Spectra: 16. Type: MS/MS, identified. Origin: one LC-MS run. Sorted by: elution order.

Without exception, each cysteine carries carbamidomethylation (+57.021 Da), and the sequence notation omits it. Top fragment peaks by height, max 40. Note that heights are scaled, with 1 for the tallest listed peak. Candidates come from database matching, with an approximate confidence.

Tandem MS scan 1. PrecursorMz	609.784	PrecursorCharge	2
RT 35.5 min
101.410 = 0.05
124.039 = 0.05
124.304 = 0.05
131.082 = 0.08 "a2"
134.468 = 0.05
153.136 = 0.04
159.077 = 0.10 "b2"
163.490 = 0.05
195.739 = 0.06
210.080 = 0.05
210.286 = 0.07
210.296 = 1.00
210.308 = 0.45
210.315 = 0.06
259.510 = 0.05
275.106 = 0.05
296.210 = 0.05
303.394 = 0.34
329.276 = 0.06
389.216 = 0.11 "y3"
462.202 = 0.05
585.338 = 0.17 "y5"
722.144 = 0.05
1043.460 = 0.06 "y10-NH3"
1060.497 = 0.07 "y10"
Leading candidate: SAGSGNCPVNQK
P(correct): 0.90
Next best: none in contention

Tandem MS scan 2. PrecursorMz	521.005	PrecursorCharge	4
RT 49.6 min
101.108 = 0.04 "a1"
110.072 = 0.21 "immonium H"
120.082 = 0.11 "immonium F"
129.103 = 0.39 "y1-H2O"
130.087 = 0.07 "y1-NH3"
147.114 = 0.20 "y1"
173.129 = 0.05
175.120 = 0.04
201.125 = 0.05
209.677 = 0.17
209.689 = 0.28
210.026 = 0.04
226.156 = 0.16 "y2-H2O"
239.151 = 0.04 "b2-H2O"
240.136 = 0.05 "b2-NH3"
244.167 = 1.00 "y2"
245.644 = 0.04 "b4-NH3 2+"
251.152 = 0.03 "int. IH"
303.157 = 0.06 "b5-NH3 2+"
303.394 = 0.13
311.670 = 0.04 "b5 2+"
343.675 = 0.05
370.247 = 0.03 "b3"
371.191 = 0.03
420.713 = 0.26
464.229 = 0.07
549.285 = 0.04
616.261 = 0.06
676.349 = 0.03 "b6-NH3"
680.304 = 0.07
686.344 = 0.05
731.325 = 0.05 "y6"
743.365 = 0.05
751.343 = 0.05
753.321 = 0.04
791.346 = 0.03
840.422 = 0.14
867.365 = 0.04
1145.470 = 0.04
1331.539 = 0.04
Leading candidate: KQIHDAFMNHKDEQDPK
P(correct): 0.90
Next best: none in contention

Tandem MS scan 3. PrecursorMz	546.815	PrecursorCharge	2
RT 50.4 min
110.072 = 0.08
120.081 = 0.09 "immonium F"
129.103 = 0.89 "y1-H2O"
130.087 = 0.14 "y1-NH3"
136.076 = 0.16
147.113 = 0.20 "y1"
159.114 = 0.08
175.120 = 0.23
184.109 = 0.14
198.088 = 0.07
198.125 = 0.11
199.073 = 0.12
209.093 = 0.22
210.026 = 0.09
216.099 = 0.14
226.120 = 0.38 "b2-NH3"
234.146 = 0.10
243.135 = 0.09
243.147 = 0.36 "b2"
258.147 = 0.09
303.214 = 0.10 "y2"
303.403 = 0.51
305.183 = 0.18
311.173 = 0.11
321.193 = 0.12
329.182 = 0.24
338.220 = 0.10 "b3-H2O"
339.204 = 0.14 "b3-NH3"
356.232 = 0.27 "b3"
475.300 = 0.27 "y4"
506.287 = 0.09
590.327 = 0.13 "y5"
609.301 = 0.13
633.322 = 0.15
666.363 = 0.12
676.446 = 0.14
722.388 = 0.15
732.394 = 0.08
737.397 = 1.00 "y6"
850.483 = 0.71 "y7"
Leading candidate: NKIFDTARK
P(correct): 0.99
Next best: none in contention

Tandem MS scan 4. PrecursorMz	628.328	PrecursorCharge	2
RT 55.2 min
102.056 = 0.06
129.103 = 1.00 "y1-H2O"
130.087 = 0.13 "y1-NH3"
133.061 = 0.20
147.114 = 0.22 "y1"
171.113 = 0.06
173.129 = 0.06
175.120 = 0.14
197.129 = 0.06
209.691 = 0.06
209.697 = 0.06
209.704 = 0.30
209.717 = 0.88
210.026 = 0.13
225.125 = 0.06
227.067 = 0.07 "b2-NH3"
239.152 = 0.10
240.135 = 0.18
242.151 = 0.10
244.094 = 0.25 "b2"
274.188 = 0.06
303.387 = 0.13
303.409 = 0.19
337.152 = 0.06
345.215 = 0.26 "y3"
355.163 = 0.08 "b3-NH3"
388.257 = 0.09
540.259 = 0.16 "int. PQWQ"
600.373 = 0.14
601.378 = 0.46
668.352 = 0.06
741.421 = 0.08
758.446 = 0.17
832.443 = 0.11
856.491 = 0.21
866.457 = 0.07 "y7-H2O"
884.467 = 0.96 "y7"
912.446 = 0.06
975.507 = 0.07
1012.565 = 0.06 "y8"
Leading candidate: DQKPQWQPTK
P(correct): 0.90
Next best: none in contention

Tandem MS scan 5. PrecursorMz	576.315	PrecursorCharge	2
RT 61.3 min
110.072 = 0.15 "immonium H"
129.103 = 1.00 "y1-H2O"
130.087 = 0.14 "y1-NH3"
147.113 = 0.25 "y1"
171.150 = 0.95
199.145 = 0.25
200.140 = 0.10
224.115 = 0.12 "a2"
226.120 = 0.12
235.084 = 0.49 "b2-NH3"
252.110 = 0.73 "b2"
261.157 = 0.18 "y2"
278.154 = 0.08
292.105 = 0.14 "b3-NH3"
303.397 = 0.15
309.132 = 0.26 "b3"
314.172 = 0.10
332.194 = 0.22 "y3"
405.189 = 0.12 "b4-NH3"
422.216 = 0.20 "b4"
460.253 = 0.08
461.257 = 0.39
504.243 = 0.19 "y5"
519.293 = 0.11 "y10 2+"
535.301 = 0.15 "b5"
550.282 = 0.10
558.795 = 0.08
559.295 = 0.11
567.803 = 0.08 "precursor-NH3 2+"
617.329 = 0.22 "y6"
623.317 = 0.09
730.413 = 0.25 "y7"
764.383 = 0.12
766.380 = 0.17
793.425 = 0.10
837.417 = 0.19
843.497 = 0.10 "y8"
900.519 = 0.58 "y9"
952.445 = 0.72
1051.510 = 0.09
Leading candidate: NHGIILGDANK
P(correct): 0.99
Next best: none in contention

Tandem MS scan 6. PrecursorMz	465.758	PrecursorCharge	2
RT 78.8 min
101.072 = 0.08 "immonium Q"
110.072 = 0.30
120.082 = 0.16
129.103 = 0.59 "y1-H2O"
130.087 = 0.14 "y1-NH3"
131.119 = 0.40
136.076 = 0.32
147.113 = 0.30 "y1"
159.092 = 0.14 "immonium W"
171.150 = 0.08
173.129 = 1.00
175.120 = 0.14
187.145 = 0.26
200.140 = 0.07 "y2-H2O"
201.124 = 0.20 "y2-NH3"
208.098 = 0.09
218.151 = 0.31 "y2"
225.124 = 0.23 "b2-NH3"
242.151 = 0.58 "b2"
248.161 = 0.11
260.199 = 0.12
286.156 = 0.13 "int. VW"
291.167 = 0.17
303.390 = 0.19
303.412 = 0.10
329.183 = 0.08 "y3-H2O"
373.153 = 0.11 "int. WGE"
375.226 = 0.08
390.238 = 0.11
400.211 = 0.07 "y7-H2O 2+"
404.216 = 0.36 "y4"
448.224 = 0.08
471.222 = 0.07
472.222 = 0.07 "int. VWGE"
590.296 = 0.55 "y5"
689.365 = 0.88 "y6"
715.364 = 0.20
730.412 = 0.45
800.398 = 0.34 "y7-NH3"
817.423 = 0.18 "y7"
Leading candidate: IQVWGEAK
P(correct): 0.99
Next best: none in contention

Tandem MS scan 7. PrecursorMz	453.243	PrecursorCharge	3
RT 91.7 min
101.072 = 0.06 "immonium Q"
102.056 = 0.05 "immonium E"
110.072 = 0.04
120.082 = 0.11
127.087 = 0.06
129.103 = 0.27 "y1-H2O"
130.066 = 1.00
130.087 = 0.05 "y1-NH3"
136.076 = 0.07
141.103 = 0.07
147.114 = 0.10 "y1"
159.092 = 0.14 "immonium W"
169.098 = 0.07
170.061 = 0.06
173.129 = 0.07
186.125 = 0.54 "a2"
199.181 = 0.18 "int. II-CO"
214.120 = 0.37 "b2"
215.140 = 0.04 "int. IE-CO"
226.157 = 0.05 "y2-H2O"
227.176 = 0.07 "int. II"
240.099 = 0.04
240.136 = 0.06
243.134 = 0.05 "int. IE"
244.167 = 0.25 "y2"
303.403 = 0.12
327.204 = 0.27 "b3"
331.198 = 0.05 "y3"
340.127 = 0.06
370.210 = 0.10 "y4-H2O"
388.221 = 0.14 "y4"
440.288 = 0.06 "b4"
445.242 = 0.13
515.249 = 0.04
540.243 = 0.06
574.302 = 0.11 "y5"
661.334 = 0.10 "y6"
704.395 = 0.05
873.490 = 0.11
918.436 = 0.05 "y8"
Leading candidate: NVIIEQSWGSPK
P(correct): 0.99
Next best: none in contention

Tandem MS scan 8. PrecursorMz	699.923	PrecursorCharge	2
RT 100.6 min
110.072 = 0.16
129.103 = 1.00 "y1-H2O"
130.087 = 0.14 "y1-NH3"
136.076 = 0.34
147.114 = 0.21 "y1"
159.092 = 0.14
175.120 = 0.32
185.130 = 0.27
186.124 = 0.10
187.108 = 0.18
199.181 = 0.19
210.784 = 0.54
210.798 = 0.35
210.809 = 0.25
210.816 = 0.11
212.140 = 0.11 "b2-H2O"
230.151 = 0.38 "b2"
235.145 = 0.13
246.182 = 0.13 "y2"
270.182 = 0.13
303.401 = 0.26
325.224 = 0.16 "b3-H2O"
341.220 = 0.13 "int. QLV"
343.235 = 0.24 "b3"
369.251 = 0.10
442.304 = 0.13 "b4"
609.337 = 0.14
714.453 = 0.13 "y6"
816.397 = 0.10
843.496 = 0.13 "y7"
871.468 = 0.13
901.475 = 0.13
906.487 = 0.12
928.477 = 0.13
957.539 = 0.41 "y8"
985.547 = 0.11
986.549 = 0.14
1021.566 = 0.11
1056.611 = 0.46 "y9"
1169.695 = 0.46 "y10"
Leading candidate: TKLVNEVQQLVK
P(correct): 0.99
Next best: none in contention

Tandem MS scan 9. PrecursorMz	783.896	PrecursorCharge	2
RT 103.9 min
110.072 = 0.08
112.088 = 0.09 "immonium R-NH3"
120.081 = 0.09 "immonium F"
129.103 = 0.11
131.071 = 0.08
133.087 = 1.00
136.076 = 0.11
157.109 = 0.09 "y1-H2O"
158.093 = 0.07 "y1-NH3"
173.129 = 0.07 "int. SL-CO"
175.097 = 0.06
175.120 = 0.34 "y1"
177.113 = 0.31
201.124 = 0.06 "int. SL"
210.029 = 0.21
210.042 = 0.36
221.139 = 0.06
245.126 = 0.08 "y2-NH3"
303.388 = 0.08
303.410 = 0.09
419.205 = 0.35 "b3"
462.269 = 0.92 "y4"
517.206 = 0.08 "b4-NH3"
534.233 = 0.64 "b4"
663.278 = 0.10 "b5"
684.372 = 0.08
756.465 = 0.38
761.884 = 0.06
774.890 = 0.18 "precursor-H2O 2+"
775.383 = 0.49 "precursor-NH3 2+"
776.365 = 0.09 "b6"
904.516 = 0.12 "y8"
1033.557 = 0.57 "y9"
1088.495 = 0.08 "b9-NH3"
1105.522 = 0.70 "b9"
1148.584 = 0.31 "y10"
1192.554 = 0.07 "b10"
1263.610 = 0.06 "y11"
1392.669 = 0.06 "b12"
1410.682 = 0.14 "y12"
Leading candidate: RFDDEITLDSLSR
P(correct): 0.99
Next best: none in contention

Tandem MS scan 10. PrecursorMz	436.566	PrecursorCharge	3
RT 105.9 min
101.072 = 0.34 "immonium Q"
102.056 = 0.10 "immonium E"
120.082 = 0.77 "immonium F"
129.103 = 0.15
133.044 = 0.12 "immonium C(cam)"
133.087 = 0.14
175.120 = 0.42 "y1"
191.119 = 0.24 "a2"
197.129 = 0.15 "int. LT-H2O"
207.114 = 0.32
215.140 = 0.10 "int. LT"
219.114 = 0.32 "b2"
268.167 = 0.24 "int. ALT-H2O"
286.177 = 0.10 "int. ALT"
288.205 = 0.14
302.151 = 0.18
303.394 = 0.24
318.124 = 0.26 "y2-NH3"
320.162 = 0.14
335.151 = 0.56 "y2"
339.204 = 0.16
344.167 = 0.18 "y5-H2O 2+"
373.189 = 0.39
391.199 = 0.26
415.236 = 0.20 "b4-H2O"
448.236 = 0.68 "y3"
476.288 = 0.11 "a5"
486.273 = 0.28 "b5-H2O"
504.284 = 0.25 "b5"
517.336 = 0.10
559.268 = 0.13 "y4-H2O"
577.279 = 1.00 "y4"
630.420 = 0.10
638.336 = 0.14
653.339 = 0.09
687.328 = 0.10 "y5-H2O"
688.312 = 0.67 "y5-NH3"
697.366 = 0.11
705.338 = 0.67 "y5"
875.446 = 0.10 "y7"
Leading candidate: FALTAVQEICR
P(correct): 0.98
Next best: none in contention

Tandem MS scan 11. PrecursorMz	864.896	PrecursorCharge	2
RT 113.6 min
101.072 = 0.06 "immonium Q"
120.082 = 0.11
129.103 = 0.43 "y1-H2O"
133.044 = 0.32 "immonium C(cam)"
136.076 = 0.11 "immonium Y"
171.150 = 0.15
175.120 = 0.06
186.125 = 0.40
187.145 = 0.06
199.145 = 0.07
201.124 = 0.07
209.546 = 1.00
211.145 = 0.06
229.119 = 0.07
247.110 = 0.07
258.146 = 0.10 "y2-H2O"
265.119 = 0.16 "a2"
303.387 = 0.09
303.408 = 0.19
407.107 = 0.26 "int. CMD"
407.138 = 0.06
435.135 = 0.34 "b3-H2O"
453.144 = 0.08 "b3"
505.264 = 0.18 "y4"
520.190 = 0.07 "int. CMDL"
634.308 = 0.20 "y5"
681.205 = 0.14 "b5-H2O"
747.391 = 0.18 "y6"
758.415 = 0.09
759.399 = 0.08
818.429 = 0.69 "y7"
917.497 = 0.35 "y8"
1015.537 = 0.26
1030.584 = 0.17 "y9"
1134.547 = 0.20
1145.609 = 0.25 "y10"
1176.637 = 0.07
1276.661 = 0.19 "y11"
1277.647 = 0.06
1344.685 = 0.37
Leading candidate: EYCMDLVALETQEK
P(correct): 0.99
Next best: none in contention

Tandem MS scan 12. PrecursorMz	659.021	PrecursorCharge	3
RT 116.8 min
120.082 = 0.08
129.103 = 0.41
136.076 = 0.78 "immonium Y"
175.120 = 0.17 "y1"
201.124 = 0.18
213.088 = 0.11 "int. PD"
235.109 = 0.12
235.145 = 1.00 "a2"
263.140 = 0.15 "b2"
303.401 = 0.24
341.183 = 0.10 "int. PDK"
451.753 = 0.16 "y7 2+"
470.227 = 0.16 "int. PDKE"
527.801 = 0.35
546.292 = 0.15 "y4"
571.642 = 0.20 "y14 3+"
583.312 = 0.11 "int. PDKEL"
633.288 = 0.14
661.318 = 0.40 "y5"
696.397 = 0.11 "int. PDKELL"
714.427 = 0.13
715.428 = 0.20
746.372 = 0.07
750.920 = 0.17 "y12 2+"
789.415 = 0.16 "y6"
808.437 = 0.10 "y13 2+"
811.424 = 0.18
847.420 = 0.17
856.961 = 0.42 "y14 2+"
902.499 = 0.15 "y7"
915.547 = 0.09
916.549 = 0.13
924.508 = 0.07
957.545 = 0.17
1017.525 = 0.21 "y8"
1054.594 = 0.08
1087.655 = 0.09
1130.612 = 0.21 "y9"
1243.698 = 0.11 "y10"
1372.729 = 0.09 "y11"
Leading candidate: YVPDKELLDLKDELER
P(correct): 0.99
Next best: none in contention

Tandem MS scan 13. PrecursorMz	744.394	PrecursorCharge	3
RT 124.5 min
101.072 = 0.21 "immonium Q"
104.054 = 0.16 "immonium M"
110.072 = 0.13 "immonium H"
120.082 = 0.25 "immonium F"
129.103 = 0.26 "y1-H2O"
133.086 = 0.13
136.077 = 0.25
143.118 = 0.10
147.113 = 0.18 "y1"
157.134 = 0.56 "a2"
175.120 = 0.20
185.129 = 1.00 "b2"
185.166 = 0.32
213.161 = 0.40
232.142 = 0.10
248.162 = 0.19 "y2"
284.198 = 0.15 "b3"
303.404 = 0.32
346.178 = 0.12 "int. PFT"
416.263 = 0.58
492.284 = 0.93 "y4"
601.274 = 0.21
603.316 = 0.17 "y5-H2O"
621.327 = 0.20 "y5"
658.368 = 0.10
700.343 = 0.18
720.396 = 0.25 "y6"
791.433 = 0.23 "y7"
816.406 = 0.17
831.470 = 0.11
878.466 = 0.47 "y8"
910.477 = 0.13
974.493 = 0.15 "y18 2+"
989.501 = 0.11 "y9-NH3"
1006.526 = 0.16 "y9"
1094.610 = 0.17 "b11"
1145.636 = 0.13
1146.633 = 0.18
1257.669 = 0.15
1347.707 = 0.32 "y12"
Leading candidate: LAVSGAFHTPLMQSAVEPFTK
P(correct): 0.99
Next best: none in contention

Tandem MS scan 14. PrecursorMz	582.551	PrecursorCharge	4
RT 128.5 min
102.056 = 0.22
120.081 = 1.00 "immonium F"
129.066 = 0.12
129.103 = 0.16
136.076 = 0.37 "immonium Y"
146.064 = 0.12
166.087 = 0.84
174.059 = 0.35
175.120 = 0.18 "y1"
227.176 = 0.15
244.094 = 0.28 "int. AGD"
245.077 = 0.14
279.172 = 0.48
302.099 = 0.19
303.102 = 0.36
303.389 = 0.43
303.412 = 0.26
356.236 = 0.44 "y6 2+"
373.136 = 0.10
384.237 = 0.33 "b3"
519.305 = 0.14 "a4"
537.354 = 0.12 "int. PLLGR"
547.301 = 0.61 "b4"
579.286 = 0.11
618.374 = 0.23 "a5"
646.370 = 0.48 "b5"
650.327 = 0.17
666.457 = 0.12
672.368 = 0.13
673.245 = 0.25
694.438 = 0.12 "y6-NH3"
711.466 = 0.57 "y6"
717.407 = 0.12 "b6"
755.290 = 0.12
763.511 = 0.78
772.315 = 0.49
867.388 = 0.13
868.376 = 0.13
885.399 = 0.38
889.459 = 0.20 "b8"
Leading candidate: RNLYVAGDASCFFDPLLGRR
P(correct): 0.90
Next best: none in contention

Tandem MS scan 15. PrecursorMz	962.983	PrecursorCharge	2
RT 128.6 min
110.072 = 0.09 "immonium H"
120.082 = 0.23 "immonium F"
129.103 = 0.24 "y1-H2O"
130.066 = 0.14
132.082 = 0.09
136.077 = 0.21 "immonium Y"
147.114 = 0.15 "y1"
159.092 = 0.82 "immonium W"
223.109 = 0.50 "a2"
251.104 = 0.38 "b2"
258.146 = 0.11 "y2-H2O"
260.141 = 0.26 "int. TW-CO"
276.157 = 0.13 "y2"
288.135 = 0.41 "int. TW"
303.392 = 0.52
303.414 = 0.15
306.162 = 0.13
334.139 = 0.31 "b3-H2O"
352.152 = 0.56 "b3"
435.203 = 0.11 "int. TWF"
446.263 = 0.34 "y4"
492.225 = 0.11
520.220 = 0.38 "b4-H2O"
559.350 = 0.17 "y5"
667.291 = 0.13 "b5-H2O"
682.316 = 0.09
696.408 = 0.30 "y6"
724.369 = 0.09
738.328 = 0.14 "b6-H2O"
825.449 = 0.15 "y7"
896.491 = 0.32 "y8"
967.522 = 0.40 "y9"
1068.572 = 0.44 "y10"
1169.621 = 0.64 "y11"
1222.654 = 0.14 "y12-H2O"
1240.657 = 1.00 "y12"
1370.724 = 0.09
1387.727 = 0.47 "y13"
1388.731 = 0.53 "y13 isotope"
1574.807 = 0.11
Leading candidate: SYTWFATTAAEHLGIEK
P(correct): 0.99
Next best: none in contention

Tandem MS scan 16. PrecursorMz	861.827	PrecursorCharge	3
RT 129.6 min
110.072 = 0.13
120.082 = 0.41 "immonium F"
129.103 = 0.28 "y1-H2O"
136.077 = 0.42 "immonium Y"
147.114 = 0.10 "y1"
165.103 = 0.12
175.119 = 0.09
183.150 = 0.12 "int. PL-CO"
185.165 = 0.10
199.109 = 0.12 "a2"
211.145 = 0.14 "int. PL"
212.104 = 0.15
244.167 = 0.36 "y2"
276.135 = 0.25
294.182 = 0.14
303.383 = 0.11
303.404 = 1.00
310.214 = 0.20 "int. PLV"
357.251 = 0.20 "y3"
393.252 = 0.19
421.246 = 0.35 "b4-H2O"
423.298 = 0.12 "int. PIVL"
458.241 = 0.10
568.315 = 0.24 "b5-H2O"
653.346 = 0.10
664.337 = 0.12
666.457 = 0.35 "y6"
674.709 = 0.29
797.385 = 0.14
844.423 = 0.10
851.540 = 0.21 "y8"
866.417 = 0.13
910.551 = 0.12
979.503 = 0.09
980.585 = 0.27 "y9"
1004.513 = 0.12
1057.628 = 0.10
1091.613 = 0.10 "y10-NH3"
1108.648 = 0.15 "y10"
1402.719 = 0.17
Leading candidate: EPLVFLKPTSSYLQEGQPIVLPK
P(correct): 0.90
Next best: none in contention

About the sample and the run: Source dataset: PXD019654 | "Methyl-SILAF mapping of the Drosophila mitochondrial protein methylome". Origin (species): Drosophila melanogaster. The enzyme used for digestion was trypsin. Fragmentation mode: HCD.